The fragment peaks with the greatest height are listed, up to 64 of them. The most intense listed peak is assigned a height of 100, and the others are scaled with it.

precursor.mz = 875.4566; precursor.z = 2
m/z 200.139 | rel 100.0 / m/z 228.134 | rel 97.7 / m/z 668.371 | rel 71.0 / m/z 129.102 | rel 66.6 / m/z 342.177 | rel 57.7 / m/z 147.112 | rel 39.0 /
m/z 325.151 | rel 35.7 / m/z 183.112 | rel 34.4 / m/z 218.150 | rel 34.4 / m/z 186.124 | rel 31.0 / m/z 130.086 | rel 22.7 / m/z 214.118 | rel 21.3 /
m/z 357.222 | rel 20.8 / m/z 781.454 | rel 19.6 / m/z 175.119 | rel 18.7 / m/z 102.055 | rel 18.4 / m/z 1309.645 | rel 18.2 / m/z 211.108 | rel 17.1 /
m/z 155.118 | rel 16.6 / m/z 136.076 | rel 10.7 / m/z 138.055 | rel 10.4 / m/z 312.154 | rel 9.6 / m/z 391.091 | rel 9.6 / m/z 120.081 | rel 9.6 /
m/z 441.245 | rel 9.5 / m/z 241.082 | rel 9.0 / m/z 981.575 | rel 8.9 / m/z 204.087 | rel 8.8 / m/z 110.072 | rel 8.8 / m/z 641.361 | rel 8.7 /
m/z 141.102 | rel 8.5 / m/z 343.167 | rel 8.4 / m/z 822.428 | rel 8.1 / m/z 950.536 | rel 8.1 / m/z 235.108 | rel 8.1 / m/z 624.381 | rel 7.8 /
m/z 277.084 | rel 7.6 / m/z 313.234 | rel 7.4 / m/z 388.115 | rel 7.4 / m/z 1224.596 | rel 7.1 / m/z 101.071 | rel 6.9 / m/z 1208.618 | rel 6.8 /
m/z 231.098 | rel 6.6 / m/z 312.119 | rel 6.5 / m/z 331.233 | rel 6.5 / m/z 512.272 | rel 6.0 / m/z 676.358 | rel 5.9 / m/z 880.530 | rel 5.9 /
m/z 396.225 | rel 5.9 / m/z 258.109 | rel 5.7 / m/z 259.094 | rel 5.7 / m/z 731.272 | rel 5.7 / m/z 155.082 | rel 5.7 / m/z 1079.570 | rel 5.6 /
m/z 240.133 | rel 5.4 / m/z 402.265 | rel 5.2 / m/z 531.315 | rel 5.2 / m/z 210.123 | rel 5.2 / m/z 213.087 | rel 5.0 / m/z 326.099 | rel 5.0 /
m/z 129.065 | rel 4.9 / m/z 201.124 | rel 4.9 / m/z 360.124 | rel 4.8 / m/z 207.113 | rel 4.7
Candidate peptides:
1) NLNVTEEKYQEALAK, 0.99
Formula: C76H124N20O27
Bond coverage: 12 of 14
Neutral mass: 1748.899 Da
Fragment matches:
- y1, 147.112
- y2, 218.150
- y3, 331.233
- y4, 402.265
- y5, 531.315
- y7, 822.428
- y8, 950.536
- y9, 1079.570
- y10, 1208.618
- b2, 228.134
- b3, 342.177
- b4, 441.245
- y1-H2O, 129.102
- y1-NH3, 130.086
- y2-NH3, 201.124
- y6-H2O, 641.361
- b2-H2O, 210.123
- b2-NH3, 211.108
- b3-NH3, 325.151
- a2, 200.139
- NV-CO internal, 186.124
- TE-H2O internal, 213.087
- NV internal, 214.118
- TE internal, 231.098
- EE-H2O internal, 241.082
- QE internal, 258.109
- EE internal, 259.094
- immonium Q, 101.071
- immonium E, 102.055
- immonium Y, 136.076

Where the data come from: The biological source of the sample is Homo sapiens. Sample conditions: material: primary fibroblasts; treatment: interleukin 1-beta; extract: cytoplasmic fraction; method: Q Exactive, data-dependent, label-free. The data were collected using HCD fragmentation.